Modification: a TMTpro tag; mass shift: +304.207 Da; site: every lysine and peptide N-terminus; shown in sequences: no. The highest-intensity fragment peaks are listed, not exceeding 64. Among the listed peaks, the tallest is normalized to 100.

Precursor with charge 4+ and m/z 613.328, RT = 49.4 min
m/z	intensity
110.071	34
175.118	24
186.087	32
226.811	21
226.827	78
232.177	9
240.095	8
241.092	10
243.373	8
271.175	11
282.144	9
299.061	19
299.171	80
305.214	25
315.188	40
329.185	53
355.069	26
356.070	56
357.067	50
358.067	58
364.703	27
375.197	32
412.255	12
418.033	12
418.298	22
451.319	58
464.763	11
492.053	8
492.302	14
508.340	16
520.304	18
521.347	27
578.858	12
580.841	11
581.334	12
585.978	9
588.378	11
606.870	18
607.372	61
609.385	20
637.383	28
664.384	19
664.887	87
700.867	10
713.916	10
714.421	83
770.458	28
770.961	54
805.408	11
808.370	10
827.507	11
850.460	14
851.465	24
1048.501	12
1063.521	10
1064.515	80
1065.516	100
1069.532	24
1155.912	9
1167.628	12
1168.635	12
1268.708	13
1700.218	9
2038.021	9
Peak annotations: 451.319 [y1 +K] | 637.383 [y3 +AD] | 805.408 [y13++] | 520.304 [b2 +QS] | 329.185 [b3++ +H] | 364.703 [b4++ +A] | 464.763 [b6++ +IS] | 110.071 [imm. H] | 305.214 [intact tag]
Sequences that fit:
- QSHAISTASGVGEHFADK (very likely, 90%)
Mods: only the fixed ones
Calculated mass: 2449.2847 Da
Backbone bonds with an ion: 7 of 17
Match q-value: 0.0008

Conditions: Proteolytic enzyme: trypsin. Acquired on Orbitrap Fusion Lumos.